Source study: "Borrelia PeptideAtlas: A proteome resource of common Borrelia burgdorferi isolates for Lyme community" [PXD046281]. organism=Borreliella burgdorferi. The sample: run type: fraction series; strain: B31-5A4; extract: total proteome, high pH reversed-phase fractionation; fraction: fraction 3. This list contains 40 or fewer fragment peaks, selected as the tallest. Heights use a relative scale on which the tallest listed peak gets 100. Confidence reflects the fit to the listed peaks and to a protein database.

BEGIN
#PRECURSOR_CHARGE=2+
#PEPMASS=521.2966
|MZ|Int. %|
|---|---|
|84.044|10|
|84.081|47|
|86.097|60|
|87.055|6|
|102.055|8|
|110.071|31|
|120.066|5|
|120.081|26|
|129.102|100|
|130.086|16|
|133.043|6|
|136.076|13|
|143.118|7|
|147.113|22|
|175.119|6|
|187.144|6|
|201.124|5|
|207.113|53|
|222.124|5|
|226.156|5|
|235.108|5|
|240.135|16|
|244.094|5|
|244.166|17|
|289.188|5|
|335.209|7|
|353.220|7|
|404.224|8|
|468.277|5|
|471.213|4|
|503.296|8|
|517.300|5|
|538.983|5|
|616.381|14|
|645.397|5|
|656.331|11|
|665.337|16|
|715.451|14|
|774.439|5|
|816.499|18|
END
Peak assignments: none made
Best hit: no peptide assigned